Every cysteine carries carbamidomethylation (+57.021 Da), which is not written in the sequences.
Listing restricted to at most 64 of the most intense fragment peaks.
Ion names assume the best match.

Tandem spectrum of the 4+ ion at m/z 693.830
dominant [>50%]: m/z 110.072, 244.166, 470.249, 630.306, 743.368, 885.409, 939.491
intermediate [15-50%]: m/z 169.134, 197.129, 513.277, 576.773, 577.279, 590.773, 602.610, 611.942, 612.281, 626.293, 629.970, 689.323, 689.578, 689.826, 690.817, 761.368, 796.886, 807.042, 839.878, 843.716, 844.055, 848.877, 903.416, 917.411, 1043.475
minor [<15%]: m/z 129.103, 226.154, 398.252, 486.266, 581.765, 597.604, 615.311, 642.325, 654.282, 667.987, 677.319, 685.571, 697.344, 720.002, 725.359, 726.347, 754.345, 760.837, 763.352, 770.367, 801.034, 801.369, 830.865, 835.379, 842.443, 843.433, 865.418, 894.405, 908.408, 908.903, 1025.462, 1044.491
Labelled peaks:
244.166: y2
486.266: y4
615.311: y5
743.368: y6
842.443: y7
939.491: y8
470.249: y8^2
761.368: y14^2
796.886: y15^2
865.418: y16^2
577.279: y16^3
629.970: y18^3
398.252: b3
513.277: b4
642.325: b5
885.409: b7
1043.475: b9
590.773: b10^2
626.293: b11^2
690.817: b12^2
848.877: b16^2
917.411: b17^2
611.942: b17^3
677.319: b19^3
720.002: b20^3
801.034: b22^3
843.716: b23^3
129.103: y1-H2O
226.154: y2-H2O
725.359: y6-H2O
726.347: y6-NH3
1025.462: b9-H2O
581.765: b10-H2O^2
760.837: b14-H2O^2
839.878: b16-H2O^2
908.408: b17-H2O^2
908.903: b17-NH3^2
689.323: parent-H2O^4
689.578: parent-NH3^4
169.134: PV-CO internal
197.129: PV internal
110.072: imm. H
612.281: b17^3 13C
630.306: y18^3 13C
689.826: parent-NH3^4 13C
801.369: b22^3 13C
844.055: b23^3 13C
ID: RQLDEQDGTHAEGTTGHPVQENQPK
Estimated probability: 0.99
Monoisotopic mass: 2771.2859 Da | Explained intensity: 85% | Observed mass: 2771.291 Da | Residues the ladder does not order: R1-L3, Q6-D7, G8-T9, G13-G16, P24-K25

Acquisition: The sample was taken from Homo sapiens. How were the ions fragmented? By HCD.